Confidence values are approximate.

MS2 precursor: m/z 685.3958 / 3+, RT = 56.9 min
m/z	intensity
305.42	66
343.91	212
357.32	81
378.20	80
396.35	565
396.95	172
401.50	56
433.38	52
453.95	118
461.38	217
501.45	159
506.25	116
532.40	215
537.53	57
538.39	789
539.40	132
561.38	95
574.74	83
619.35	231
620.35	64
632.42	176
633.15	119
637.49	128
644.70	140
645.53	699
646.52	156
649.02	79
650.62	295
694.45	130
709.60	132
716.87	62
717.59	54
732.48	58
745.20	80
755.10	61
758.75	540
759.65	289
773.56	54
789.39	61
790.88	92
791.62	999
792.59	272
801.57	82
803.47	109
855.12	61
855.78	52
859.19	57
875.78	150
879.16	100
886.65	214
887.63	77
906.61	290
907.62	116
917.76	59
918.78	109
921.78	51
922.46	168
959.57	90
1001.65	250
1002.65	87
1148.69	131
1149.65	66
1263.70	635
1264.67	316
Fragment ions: 396.35 y5++, 433.38 a2+, 453.95 y6++, 461.38 b2+, 501.45 b7++, 532.40 b3+, 538.39 y2+, 539.40 y2+ isotope, 632.42 b9++, 637.49 y3+, 645.53 b4+, 646.52 b4+ isotope, 649.02 y9++, 694.45 y4+, 709.60 b11++, 758.75 b12++ or b5+, 773.56 y5-H2O+, 791.62 y5+, 792.59 y5+ isotope, 886.65 b6+, 887.63 b6+ isotope, 906.61 y6+, 907.62 y6+ isotope, 1001.65 b7+, 1002.65 b7+ isotope, 1148.69 b8+, 1149.65 b8+ isotope, 1263.70 b9+, 1264.67 b9+ isotope
Potential peptides:
  [iTRAQ8plex]-GVAILQDFDPGVK[iTRAQ8plex]S [0.99]
Modifications: an iTRAQ 8-plex tag on the N-terminus and an iTRAQ 8-plex tag on K13
Formula: C79[13C]14H152N22[15N]2O27
Calculated mass: 2053.1669 Da
Error: -0.7 ppm
Protein match: Ankyrin repeat domain-containing protein 16 (Ankrd16, Q499M5)

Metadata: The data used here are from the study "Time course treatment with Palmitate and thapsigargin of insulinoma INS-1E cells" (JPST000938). This one is from Rattus rattus. Sample details: material: INS-1E insulinoma cells; strain: INS-1E. Cleaved with trypsin. For these measurements the instrument was LTQ Orbitrap Velos and fragmentation was done by CID. The fragment scans are low resolution (about ±0.5 m/z).